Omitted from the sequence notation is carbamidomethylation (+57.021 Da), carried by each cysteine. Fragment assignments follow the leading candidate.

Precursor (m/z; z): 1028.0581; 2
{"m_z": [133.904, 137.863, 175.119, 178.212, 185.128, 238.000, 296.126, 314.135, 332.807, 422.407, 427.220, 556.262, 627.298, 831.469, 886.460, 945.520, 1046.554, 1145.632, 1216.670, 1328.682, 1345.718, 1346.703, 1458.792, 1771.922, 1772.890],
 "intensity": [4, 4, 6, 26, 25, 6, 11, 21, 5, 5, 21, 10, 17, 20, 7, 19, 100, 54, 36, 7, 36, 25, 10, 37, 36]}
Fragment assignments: y1+ (175.12) | y8+ (831.47) | y9+ (945.52) | y10+ (1046.55) | y11+ (1145.63) | y12+ (1216.67) | y13+ (1345.72) | y14+ (1458.79) | y17+ (1771.92) | y17++ (886.46) | b2+ (185.13) | y13-NH3+ (1328.68) | int PSE-H2O (296.13) | int PSE (314.14) | int PSEL (427.22) | int PSELE (556.26) | int PSELEA (627.30)
Ranking:
1. LAVPSELEAVTNGTLANTVR [firm, 99%]
Mods: none
Chemical formula: C88H151N25O31
Theoretical neutral mass: 2054.1008 Da
Precursor error: +0.4 ppm
Intensity explained: 80%
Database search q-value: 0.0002
Taxon: Trichoplusia ni
Observed mass: 2054.102 Da

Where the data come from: Species in the dataset: Spodoptera frugiperda and Trichoplusia ni. Sample details: strain: High Five; material: cells; extract: tryptic peptides, high pH reversed-phase prefractionated; method: MaxQuant Andromeda peak list, HCD FTMS. Digestion was done with trypsin. Peaks come from MaxQuant's processed lists, in which most multiply charged fragments are given as 1+.